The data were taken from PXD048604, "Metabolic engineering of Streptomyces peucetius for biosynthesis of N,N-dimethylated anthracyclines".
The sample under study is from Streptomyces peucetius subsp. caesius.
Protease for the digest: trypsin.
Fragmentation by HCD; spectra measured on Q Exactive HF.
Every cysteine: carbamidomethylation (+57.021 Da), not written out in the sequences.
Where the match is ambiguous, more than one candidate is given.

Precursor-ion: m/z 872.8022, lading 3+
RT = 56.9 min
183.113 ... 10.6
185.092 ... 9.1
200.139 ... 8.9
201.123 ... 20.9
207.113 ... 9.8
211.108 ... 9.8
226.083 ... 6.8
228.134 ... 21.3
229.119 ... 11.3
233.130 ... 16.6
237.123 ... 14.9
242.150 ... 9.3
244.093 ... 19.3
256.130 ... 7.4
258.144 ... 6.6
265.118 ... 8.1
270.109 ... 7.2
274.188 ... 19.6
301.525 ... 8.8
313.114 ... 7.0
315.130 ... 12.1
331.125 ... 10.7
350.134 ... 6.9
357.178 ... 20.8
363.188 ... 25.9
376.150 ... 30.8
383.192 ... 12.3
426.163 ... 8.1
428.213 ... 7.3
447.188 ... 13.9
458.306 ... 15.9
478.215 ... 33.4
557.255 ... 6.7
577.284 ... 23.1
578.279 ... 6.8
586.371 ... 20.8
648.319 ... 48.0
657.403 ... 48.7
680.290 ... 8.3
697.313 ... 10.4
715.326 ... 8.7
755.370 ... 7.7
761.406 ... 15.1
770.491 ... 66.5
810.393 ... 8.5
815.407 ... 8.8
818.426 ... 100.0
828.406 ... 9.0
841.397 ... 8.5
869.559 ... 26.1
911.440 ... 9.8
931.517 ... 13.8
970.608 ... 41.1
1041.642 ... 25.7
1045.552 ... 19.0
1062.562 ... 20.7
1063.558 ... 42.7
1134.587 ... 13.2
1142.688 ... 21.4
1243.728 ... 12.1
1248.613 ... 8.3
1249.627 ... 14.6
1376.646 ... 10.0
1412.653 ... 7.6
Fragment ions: 274.188: y_2+ +VR, 458.306: y_4+ +AL, 586.371: y_5+ +Q, 657.403: y_6+ +A, 770.491: y_7+ +L, 869.559: y_8+ +V, 970.608: y_9+ +T, 1041.642: y_10+ +A, 1142.688: y_11+ +T, 1243.728: y_12+ +T, 229.119: b_2+ +EV, 211.108: b_2-H2O+, 383.192: b_4-H2O+, 841.397: b_8-H2O+, 201.123: a_2+, 242.150: int(IAG), 244.093: int(AGD), 313.114: int(TND-H2O), 331.125: int(TND)
Interpretation: EVATKTNDIAGDGTTTATVLAQALVR
Confidence: probable, 90%
Alternative assignments: none
Modified residues: none; Formula: C110H190N32O41; Theoretical neutral mass: 2615.3766 Da; Precursor error: +3.1 ppm; Bond coverage: 11 of 25; Organism: Streptomyces peucetius; Precursor neutral mass: 2615.385 Da
Likely also present: INEAEGTITYFDSENIGIAVDSEK/3 at m/z 872.42, with 228.134: b_2+, 357.178: b_3+, 363.188: y_3+, 428.213: b_4+, 478.215: y_4+, 557.255: b_5+, 577.284: y_5+, 648.319: y_6+, 715.326: b_7+, 761.406: y_7+, 818.426: y_8+, 828.406: b_8+, 931.517: y_9+, 1045.552: y_10+